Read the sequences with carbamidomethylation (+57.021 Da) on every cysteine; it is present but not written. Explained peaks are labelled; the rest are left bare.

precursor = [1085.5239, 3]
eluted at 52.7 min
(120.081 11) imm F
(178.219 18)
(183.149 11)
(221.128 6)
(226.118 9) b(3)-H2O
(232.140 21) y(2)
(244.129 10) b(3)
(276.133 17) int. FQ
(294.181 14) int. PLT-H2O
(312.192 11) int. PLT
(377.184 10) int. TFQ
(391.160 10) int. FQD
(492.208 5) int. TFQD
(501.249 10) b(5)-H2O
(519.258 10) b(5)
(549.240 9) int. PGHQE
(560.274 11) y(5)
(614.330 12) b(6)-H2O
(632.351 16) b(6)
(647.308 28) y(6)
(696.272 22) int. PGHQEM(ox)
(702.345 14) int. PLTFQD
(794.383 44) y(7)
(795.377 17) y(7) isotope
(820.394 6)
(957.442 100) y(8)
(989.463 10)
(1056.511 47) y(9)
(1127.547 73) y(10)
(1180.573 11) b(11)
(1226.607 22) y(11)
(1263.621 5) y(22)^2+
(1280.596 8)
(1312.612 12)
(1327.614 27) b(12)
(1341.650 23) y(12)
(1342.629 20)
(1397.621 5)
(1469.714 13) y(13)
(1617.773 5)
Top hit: AATFQLPGHQEM(ox)PLTFQDVAVYFSQAEGR [99%]
Chemical formula: C146H216N38O45S | Matched intensity: 86% | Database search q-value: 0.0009 | Stretches of unproven order: A1-T3, F4-Q5, G8-E11, P13-F16, Q25-E27, G28-R29

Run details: Sample conditions: run type: standard; material: synthetic tryptic peptide pool. The peptide ions were fragmented by HCD; the mass spectrometer was Orbitrap Fusion ETD. Material: synthetic peptides.